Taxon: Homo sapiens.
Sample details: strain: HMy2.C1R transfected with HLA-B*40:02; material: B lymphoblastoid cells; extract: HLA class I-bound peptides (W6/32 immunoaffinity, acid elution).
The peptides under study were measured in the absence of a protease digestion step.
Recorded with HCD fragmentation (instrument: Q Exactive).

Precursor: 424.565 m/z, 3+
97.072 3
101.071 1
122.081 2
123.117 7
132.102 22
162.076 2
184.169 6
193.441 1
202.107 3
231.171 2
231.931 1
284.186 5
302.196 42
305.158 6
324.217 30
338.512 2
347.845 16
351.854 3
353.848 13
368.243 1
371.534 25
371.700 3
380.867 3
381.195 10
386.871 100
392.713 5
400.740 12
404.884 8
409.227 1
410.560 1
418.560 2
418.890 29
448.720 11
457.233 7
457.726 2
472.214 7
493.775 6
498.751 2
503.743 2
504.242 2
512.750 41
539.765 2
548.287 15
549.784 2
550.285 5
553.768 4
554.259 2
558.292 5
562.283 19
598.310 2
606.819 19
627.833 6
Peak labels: 132.10 -> y1 +L, 231.17 -> y2 +V, 400.74 -> y6^2, 493.78 -> y8^2 +GE, 558.29 -> y9^2 +E, 472.21 -> b4, 392.71 -> b6^2 +RR, 457.23 -> b7^2 +E, 549.78 -> y9-NH3^2, 448.72 -> b7-NH3^2, 512.75 -> b8-NH3^2, 562.28 -> b9-NH3^2, 418.56 -> p-H2O^3, 418.89 -> p-NH3^3, 101.07 -> Q immonium
Possible identities:
  REGERREQVL (prob. 99%)
Mods: none | Molecular formula: C51H90N20O18 | Bonds covered: 7 of 9 | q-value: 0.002 | Protein: Centrosomal protein of 55 kDa (CEP55, Q53EZ4) | Observed mass: 1270.673 Da